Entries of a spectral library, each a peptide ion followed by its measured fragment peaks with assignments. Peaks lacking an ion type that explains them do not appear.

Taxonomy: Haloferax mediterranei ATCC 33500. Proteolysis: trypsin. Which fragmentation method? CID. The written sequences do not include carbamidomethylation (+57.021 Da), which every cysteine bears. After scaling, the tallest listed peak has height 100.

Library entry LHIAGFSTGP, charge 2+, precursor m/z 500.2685
70.064 (8) = imm. P
86.095 (17) = imm. L/I
116.070 (100) = y1
173.091 (62) = y2
274.138 (18) = y3
361.172 (4) = y4
364.231 (6) = b3
611.364 (5) = a6
639.363 (16) = b6
708.376 (5) = b7-H2O
726.383 (16) = b7
809.423 (11) = b8-H2O
827.433 (11) = b8
884.455 (11) = b9
Match confidence: 0.99

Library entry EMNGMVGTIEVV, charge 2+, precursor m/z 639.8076
72.080 (100) = imm. V
86.095 (24) = imm. L/I
102.055 (9) = a1
118.084 (10) = y1
217.154 (21) = y2
229.119 (7) = EV internal
243.131 (5) = IE internal
261.086 (4) = b2
346.194 (10) = y3
401.200 (6) = GTIE internal
414.143 (7) = b4-H2O
545.177 (9) = b5-H2O
563.194 (4) = b5
702.252 (4) = b7-NH3
820.328 (5) = b8
1044.445 (6) = b10-H2O
1062.468 (14) = b10
Match confidence: 0.99